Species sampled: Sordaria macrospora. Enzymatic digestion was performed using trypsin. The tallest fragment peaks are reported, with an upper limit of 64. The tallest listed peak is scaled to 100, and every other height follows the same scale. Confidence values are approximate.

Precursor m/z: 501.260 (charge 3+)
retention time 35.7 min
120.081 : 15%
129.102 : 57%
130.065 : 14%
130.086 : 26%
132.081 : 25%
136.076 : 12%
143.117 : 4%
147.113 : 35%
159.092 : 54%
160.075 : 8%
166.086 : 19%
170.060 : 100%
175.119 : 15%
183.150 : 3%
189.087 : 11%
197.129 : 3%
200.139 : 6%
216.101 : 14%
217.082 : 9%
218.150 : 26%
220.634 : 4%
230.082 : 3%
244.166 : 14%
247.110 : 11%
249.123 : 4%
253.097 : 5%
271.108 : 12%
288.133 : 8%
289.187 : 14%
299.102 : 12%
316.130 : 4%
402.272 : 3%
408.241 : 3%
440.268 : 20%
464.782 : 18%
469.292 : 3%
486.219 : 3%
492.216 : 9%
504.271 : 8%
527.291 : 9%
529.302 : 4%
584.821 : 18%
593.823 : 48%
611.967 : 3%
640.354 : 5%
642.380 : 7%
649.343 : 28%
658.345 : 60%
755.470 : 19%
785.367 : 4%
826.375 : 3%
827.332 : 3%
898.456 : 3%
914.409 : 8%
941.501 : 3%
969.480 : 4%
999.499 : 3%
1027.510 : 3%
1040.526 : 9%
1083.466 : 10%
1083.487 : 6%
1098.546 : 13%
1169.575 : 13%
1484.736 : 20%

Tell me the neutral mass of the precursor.
1500.758 Da, where the mass equals 3 times (m/z − 1.00728).

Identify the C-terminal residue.
It is lysine (K).

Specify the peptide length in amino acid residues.
12 residues long.

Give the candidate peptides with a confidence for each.
WEEELREQIAAK
Estimated confidence: 0.99

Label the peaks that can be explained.
ion	m/z
y11++	658.345
y1-H2O	129.102
W immonium	159.092
y10++	593.823
y1	147.113
y11-H2O++	649.343
y1-NH3	130.086
y2	218.150
y8++	464.782
y10-H2O++	584.821
y3	289.187
b8-NH3	1083.466
internal-LREQ	527.291
a2	288.133
y2-H2O	200.139
y9++	529.302
b2	316.130
y7++	408.241
y4	402.272
b6-NH3	826.375

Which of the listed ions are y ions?
y1, y2, y3, y4, y7, y8, y9, y10 and y11.